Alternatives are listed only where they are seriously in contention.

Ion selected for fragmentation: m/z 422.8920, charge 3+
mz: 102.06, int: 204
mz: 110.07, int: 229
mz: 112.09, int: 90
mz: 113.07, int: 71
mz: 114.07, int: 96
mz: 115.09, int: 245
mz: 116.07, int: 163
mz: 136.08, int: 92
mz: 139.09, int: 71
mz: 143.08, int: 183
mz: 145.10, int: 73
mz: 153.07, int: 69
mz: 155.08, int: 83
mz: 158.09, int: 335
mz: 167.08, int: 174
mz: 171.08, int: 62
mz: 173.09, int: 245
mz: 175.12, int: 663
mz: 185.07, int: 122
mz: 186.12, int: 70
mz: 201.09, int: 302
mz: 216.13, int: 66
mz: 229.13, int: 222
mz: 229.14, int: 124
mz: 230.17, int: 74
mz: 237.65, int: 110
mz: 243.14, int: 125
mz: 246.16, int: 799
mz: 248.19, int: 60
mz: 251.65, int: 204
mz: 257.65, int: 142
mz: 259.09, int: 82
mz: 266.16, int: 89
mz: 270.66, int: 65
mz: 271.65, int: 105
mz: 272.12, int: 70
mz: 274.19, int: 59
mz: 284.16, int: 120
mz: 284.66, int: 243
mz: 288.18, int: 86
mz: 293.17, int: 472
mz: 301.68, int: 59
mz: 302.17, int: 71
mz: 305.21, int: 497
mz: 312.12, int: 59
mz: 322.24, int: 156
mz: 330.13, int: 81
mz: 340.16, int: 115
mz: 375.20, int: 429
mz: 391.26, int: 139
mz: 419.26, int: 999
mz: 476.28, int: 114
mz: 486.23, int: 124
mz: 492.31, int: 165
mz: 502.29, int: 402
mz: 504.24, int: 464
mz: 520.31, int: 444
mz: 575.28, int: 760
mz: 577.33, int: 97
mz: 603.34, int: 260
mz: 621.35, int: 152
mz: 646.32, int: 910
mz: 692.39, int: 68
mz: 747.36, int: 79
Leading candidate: (+304.21)-NTTAAEEAR, 99%
Modified residues: a TMTpro tag on the N-terminus
Calculated mass: 1265.6536 Da
Precursor error: +0.4 ppm
Bonds covered: 8 of 8
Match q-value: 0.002
Measured neutral mass: 1265.654 Da
Matched peaks: {"y1": 175.12, "y2": 246.16, "y3": 375.20, "y4": 504.24, "y5": 575.28, "y6": 646.32, "y7": 747.36, "b1": 419.26, "b2": 520.31, "b3": 621.35, "b4": 692.39, "y1-NH3": 158.09, "y2-NH3": 229.13, "y4-H2O": 486.23, "b2-H2O": 502.29, "b3-H2O": 603.34, "a1": 391.26, "a2": 492.31, "int. AA-CO": 115.09, "int. AA": 143.08, "int. TA-CO": 145.10, "int. TA-H2O": 155.08, "int. TA": 173.09, "int. AE": 201.09, "int. EE": 259.09, "int. AAE": 272.12, "int. AEE-H2O": 312.12, "int. AEE": 330.13, "imm(E)": 102.06, "imm(R-NH3)": 112.09, "whole tag": 305.21}

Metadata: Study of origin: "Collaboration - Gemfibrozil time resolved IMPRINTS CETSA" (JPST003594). Sample source (organism): Homo sapiens. The sample: strain: PC3; fraction: 17. The digestion used trypsin. Fragmentation: HCD; instrument: Q Exactive.